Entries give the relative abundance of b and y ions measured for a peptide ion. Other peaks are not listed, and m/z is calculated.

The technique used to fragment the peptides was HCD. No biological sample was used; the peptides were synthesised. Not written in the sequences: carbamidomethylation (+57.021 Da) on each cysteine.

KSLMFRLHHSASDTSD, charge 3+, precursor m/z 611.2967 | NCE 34
(134.045, 84) y1
(216.134, 5) b2
(221.077, 100) y2
(322.124, 6) y3
(329.218, 3) b3
(507.289, 7) b8 2+
(575.819, 26) b9 2+
(607.327, 2) b5
(619.335, 18) b10 2+
(654.853, 15) b11 2+
(698.369, 9) b12 2+
(755.883, 50) b13 2+
(763.428, 5) b6
(806.407, 12) b14 2+
(808.878, 2) y14 2+
(819.312, 1) y8
(849.923, 4) b15 2+
(852.394, 5) y15 2+
(876.512, 2) b7
(1013.571, 12) b8
(1150.630, 2) b9

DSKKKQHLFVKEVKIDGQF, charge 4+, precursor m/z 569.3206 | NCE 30
(166.086, 100) y1
(203.066, 2) b2
(358.208, 3) b6 2+
(426.738, 11) b7 2+
(447.266, 3) b11 3+
(459.256, 3) b4
(483.280, 30) b8 2+
(490.281, 11) b12 3+
(523.303, 8) b13 3+
(532.293, 6) y9 2+
(556.814, 19) b9 2+
(587.351, 3) b5
(603.696, 12) b15 3+
(606.348, 33) b10 2+
(642.039, 17) b16 3+
(655.361, 6) y11 2+
(661.046, 27) b17 3+
(670.396, 12) b11 2+
(703.732, 39) b18 3+
(707.372, 2) y6
(715.410, 3) b6
(734.917, 5) b12 2+
(784.451, 6) b13 2+
(806.441, 2) y7
(848.499, 3) b14 2+
(905.041, 2) b15 2+
(935.483, 2) y8
(965.553, 2) b8
(991.065, 3) b17 2+

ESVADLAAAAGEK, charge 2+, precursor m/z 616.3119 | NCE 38
(147.113, 33) y1
(217.082, 60) b2
(276.155, 16) y2
(316.150, 17) b3
(333.177, 87) y3
(387.187, 3) b4
(404.214, 100) y4
(475.251, 74) y5
(502.214, 3) b5
(546.288, 74) y6
(617.325, 92) y7
(730.409, 42) y8
(828.410, 2) b9
(845.436, 52) y9
(916.473, 59) y10
(1015.542, 8) y11
(1102.574, 2) y12

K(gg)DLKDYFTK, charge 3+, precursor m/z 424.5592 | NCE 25
(147.113, 9) y1
(248.160, 9) y2
(337.163, 1) y5 2+
(358.172, 9) b2
(395.229, 9) y3
(401.211, 11) y6 2+
(457.753, 100) y7 2+
(471.256, 2) b3
(515.266, 12) y8 2+
(558.292, 13) y4
(673.319, 32) y5
(801.414, 7) y6
(914.498, 5) y7
(1029.525, 5) y8